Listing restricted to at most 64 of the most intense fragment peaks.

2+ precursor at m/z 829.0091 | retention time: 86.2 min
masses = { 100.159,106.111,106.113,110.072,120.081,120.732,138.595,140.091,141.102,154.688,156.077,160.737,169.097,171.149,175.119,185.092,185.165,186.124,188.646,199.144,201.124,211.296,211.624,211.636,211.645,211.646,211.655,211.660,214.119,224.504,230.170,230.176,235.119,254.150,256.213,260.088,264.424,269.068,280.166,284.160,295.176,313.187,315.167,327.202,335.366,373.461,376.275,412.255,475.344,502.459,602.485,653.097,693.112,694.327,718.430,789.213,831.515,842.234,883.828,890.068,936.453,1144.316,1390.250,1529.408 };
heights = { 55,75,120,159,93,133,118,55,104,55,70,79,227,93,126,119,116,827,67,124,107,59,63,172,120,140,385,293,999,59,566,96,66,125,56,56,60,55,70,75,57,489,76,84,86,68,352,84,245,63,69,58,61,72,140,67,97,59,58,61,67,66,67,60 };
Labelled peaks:
* 376.275 = y1
* 475.344 = y2
* 718.430 = y4
* 831.515 = y5
* 214.119 = b2
* 313.187 = b3
* 412.255 = b4
* 295.176 = b3-H2O
* 186.124 = a2
* 327.202 = internal VLN
* 230.170 = tag ion
Rank 1: NVVVLTTVLNEVK(tmt)
Probability: 0.99
Modified residues: a TMT 6/10/11-plex tag on K13; Elemental formula: C72[13C]4H134N17[15N]O22; Monoisotopic mass: 1656.0025 Da; Error: +0.7 ppm; Intensity explained: 44%; Bonds covered: 7 of 12; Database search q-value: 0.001; Stretches of unproven order: N1-V2, L5-V8, N10-E11

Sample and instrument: The sample under study is from Drosophila melanogaster. Conditions of this sample: material: whole embryos; time: 3-5 h after egg laying (post-MZT); extract: iPOND streptavidin pull-down of EdU-labelled nascent chromatin; multiplexed conditions: EdU pulse and thymidine chase replicates. The proteins had been digested by trypsin. Fragmentation method: HCD.